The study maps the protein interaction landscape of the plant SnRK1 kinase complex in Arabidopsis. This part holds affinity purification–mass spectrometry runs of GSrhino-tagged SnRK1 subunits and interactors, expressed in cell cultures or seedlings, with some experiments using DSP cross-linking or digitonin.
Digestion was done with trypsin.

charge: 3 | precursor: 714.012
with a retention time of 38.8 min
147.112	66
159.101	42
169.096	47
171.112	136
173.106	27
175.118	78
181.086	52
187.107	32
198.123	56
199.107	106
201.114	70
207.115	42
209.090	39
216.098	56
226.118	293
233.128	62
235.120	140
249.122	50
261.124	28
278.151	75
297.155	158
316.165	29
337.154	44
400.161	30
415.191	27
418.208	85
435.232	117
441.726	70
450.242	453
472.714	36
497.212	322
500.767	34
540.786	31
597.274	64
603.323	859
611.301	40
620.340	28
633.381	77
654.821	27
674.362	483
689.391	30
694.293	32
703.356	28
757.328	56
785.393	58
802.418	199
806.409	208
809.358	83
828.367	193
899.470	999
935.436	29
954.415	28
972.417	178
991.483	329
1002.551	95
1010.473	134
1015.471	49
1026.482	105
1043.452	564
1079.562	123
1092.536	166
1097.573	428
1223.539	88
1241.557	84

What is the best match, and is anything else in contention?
{"SQPHFDPYAPTPQAPAPYR": "very high, 99%"}

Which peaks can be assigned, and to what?
int. AP = 169.096 | int. PT-CO = 171.112 | y(1) = 175.118 | int. QP-CO = 198.123 | int. PT = 199.107 | b(2) = 216.098 | int. QP = 226.118 | int. PY-CO = 233.128 | int. PH = 235.120 | int. PY = 261.124 | int. PQA = 297.155 | int. HFD = 400.161 | y(3)-NH3 = 418.208 | y(3) = 435.232 | y(8)-NH3 2+ = 441.726 | y(8) 2+ = 450.242 | int. PHFD = 497.212 | y(9) 2+ = 500.767 | b(5) = 597.274 | y(5) = 603.323 | y(6) = 674.362 | b(6)-H2O = 694.293 | int. PHFDPY = 757.328 | y(7)-NH3 = 785.393 | y(7) = 802.418 | b(7) = 809.358 | y(8) = 899.470 | b(8)-H2O = 954.415 | b(8) = 972.417 | b(9) = 1043.452 | y(10)-H2O = 1079.562 | y(10) = 1097.573 | b(11)-H2O = 1223.539 | b(11) = 1241.557